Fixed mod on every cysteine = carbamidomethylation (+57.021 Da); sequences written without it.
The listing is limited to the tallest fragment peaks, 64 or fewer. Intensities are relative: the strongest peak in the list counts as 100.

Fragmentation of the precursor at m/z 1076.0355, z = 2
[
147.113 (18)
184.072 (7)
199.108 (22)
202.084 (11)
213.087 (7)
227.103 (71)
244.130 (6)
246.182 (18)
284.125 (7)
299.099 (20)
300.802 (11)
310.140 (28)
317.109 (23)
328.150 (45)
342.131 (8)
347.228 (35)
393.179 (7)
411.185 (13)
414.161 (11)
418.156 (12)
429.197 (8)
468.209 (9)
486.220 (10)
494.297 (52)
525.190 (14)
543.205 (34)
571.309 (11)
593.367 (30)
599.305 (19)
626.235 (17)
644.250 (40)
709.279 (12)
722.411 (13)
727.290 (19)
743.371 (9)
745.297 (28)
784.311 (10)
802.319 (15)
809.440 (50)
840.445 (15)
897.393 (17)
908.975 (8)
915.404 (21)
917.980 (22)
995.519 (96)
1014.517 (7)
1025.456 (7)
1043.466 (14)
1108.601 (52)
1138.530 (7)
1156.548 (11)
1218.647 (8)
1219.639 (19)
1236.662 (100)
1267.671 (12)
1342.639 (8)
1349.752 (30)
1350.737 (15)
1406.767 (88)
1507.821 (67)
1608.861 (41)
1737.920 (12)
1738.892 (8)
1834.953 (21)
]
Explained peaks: [(147.113, "y1 +K"), (246.182, "y2 +V"), (347.228, "y3 +T"), (494.297, "y4 +F"), (593.367, "y5 +V"), (722.411, "y6 +E"), (809.440, "y7 +S"), (995.519, "y8 +W"), (1108.601, "y9 +I"), (1236.662, "y10 +Q"), (1349.752, "y11 +I"), (1406.767, "y12 +G"), (1507.821, "y13 +T"), (1608.861, "y14 +T"), (1737.920, "y15 +E"), (1834.953, "y16 +P"), (917.980, "y16++"), (202.084, "b3 +GGS"), (317.109, "b4 +D"), (414.161, "b5 +P"), (543.205, "b6 +E"), (644.250, "b7 +T"), (745.297, "b8 +T"), (802.319, "b9 +G"), (915.404, "b10 +I"), (1043.466, "b11 +Q"), (1156.548, "b12 +I"), (1342.639, "b13 +W"), (1218.647, "y10-H2O"), (1219.639, "y10-NH3"), (908.975, "y16-H2O++"), (184.072, "b3-H2O"), (299.099, "b4-H2O"), (525.190, "b6-H2O"), (626.235, "b7-H2O"), (727.290, "b8-H2O"), (784.311, "b9-H2O"), (897.393, "b10-H2O"), (1025.456, "b11-H2O"), (1138.530, "b12-H2O"), (199.108, "int. PE-CO"), (213.087, "int. DP"), (227.103, "int. PE"), (310.140, "int. PET-H2O"), (328.150, "int. PET"), (342.131, "int. DPE"), (429.197, "int. PETT"), (486.220, "int. PETTG"), (599.305, "int. PETTGI")]
Proposed sequence: GGSDPETTGIQIWSEVFTVK [99%]
Molecular formula: C96H147N23O33; Calculated mass: 2150.0532 Da; Backbone bonds with an ion: 17 of 19; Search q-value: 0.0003; Precursor neutral mass: 2150.056 Da

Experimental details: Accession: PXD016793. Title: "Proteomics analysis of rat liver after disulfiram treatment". Species sampled: Rattus norvegicus. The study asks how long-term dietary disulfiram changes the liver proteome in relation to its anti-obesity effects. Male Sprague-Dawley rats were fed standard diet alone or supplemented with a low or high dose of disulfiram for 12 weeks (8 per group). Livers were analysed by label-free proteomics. Experimental condition: strain: Sprague-Dawley; material: liver; treatment: none (standard diet alone); dose: 0 mg/kg body weight; medium: standard diet; time: 12 weeks. Cleavage enzyme: trypsin. How were the spectra acquired? On Q Exactive, using HCD.